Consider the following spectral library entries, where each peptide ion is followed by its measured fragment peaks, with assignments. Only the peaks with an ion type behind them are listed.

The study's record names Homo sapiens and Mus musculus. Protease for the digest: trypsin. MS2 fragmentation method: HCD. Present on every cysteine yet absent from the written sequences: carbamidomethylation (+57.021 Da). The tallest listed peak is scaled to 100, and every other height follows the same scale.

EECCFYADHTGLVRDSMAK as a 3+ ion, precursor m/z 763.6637
102.055 16 <a1>
110.072 19 <immonium H>
120.081 13 <immonium F>
129.102 27 <y1-H2O>
130.086 24 <y1-NH3>
133.043 100 <immonium C(cam)>
136.076 10 <immonium Y>
147.113 33 <y1>
218.150 22 <y2>
231.097 47 <a2>
241.082 40 <b2-H2O>
253.093 7 <internal DH>
259.092 23 <b2>
280.111 15 <internal CF-CO>
308.105 11 <internal CF>
321.068 22 <internal CC>
401.112 56 <b3-H2O>
419.123 10 <b3>
436.222 21 <y4>
468.136 14 <internal CCF>
539.289 7 <y10(2+)>
561.143 10 <b4-H2O>
598.813 14 <y11-H2O(2+)>
607.818 38 <y11(2+)>
656.327 7 <y12-H2O(2+)>
665.331 22 <y12(2+)>
677.633 9 <y17(3+)>
677.967 13 <y17(3+)+i>
691.845 9 <y13-H2O(2+)>
700.850 47 <y13(2+)>
707.348 9 <y6>
757.659 9 <precursor-H2O(3+)>
773.377 13 <y14-H2O(2+)>
782.382 65 <y14(2+)>
806.418 8 <y7>
846.911 10 <y15-H2O(2+)>
855.915 47 <y15(2+)>
926.925 7 <y16-H2O(2+)>
927.424 14 <y16-NH3(2+)>
935.931 30 <y16(2+)>
976.524 25 <y9>
1007.438 8 <y17-NH3(2+)>
1015.948 21 <y17(2+)>
1077.571 22 <y10>
1214.631 11 <y11>
Probability: 0.99

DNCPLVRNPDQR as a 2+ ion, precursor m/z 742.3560
101.071 2 <immonium Q>
112.087 2 <immonium R-NH3>
133.043 7 <immonium C(cam)>
157.109 2 <y1-H2O>
158.092 2 <y1-NH3>
175.119 11 <y1>
211.144 2 <internal PL>
230.077 5 <b2>
285.166 4 <y2-H2O>
286.150 8 <y2-NH3>
303.177 100 <y2>
371.174 2 <internal CPL>
390.107 6 <b3>
515.256 4 <y4>
539.292 1 <y9-NH3(2+)>
547.804 2 <y9(2+)>
600.240 1 <b5>
612.278 2 <y5-NH3>
619.308 2 <y10-NH3(2+)>
627.819 2 <y10(2+)>
629.303 4 <y5>
676.330 2 <y11-NH3(2+)>
684.843 19 <y11(2+)>
733.842 4 <precursor-NH3(2+)>
734.346 5 <precursor-NH3(2+)+i>
768.370 3 <y6-NH3>
867.441 3 <y7-NH3>
969.451 2 <b8>
980.520 1 <y8-NH3>
1066.509 8 <b9>
1077.578 6 <y9-NH3>
1181.536 40 <b10>
Probability: 0.99